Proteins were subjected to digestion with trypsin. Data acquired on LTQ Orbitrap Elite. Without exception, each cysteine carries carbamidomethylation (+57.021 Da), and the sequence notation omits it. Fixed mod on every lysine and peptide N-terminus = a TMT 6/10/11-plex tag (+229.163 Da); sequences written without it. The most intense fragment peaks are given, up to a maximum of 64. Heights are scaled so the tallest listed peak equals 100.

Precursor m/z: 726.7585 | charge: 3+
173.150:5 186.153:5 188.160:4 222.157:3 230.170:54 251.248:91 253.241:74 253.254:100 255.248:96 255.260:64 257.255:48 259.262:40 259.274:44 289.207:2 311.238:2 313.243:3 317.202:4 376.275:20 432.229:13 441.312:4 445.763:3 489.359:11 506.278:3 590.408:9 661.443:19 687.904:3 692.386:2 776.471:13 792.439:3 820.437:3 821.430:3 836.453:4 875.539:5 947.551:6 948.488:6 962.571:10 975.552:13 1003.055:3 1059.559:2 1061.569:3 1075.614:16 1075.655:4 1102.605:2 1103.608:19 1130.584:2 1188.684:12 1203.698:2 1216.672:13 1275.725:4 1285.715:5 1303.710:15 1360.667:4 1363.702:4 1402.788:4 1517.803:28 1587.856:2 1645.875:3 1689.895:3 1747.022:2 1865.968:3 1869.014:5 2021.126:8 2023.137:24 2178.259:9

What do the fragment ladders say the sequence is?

Precursor m/z 726.7585, charge 3+, neutral mass 2177.254 Da.

y ions read from the C-terminal end; the starting point is water plus a proton (19.018):
y1 376.275: +357.257 = K(+229.16)
y2 489.359: +113.084 = L/I
y3 590.408: +101.049 = T
y4 661.443: +71.035 = A
y5 776.471: +115.028 = D
y6 875.539: +99.068 = V
y7 962.571: +87.032 = S
y8 1075.655: +113.084 = L/I
y 1747.022: +671.367 = residues left unassigned
From the end of the y ladder to the whole peptide (MH+): 431.24 = a gap that could be A + M, or D + S, or T + T, after taking off the terminal +229.16

Reading from the N-terminal end, the b series starts at a proton (1.007):
b1 317.202: +316.195 = S with the terminal +229.16
b2 432.229: +115.027 = D
b 975.552: +543.323 = a gap that could be K(+229.16) + W
b 1103.608: +128.056 = Q
b 1402.788: +299.180 = a gap that could be L/I + W
b 1689.895: +287.107 = a gap that could be T + W
From: last b ion; to: whole peptide (MH+ - H2O); difference: 470.36 = a gap that could be K(+229.16) + L/I

Reading, N- to C-terminus: SD<gap 543.323>QLSVDATLK (unresolved stretches are given as masses). L is written for L/I.

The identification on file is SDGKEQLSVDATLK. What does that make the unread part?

GK(tmt)E accounts for the 543.323 gap (calc. 543.322).
Whole peptide: calculated 2177.251 Da, measured 2177.254.

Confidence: high, 99%
Interpreted peaks: 230.170 intact tag, 289.207 a1, 317.202 b1, 376.275 y1, 432.229 b2, 489.359 y2, 590.408 y3, 661.443 y4, 776.471 y5, 836.453 b12-H2O++, 875.539 y6, 947.551 a5, 962.571 y7, 975.552 b5, 1075.614 a6, 1075.655 y8, 1103.608 b6, 1285.715 b8-H2O, 1402.788 b9, 1689.895 b12, 1747.022 y12, 2178.259 precursor